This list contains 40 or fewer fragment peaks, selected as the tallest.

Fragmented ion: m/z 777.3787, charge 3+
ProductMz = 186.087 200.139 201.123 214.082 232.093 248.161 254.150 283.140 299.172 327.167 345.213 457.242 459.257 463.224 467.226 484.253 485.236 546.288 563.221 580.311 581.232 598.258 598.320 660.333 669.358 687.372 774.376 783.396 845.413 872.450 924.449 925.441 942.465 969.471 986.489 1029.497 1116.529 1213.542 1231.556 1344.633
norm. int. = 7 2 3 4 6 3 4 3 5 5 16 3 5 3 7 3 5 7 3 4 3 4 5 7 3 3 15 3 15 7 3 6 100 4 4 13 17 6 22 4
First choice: SGSIGTLANANIDSSPANNSNPTK
Match probability: 99%
Other contenders: -
Calculated mass: 2329.1146 Da | Precursor mass error: -0.1 ppm | Intensity explained: 92% | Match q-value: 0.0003 | Protein: Golgin IMH1 (IMH1, Q06704) | Precursor neutral mass: 2329.114 Da
Fragment matches: 942.465 (y9), 1231.556 (y12), 1116.529 (y11), 345.213 (y3), 774.376 (y7), 845.413 (y8), 1029.497 (y10), 872.450 (b10), 660.333 (y6), 186.087 (int. AN), 546.288 (y5), 232.093 (b3), 925.441 (y9-NH3), 1213.542 (y12-H2O), 299.172 (int. LAN), 327.167 (b4-H2O), 598.320 (b7-H2O), 485.236 (b6-H2O), 459.257 (y4), 1344.633 (y13), 986.489 (b11), 214.082 (b3-H2O), 598.258 (int. PANNSN), 969.471 (b11-NH3), 463.224 (y9-NH3++), 687.372 (b8), 783.396 (b9-H2O), 283.140 (int. PAN), 669.358 (b8-H2O), 924.449 (y9-H2O), 201.123 (int. SI), 248.161 (y2)

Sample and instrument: The biological material was derived from Saccharomyces cerevisiae. Digestion enzyme: trypsin. The mass spectrometer used for acquisition was Orbitrap Fusion Lumos. The software merged each recognised isotope cluster into one peak at charge 1.